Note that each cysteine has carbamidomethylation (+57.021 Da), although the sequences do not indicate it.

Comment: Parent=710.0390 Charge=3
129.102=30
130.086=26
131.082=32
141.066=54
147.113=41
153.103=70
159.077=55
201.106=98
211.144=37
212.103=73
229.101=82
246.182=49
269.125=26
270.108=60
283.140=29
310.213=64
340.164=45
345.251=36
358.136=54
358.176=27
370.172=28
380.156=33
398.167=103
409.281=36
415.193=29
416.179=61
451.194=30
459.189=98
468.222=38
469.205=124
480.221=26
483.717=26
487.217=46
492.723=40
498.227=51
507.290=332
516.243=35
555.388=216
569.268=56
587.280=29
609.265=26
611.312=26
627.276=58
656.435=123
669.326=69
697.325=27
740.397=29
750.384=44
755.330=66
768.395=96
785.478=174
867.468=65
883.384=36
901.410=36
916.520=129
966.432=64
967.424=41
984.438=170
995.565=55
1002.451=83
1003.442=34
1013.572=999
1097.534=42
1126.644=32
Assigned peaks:
* 1013.572 = y9
* 507.290 = y9 2+
* 555.388 = y5
* 785.478 = y7
* 984.438 = b12-H2O
* 916.520 = y8
* 469.205 = b6-H2O
* 656.435 = y6
* 398.167 = b5-H2O
* 201.106 = internal PM-CO
* 459.189 = internal PMET
* 1002.451 = b12
* 229.101 = internal PM
* 669.326 = internal PMETPL
* 755.330 = b10-H2O
* 310.213 = internal PLV
* 416.179 = b5
* 270.108 = b3-H2O
* 627.276 = b8-H2O
* 159.077 = b2
* 995.565 = y9-H2O
* 141.066 = b2-H2O
* 246.182 = y2
* 487.217 = b6
* 1097.534 = b13-H2O
* 147.113 = y1
* 211.144 = internal LP
* 409.281 = internal PLVV
* 901.410 = b11
* 345.251 = y3
* 131.082 = a2
* 129.102 = y1-H2O
* 358.176 = internal TGAQ
* 130.086 = y1-NH3
Best candidate: GTEGAAGTGAQTLPMETPLVVK (prob. 0.99)
Modified residues: none | Formula: C91H154N24O32S | Intensity explained: 75% | Protein: Serpin A12 (SERPINA12, Q8IW75) | Location: 364-385 | Taxon: Homo sapiens | Precursor neutral mass: 2127.095 Da

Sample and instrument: organism=Homo sapiens. The protease here was trypsin. Which fragmentation method? HCD.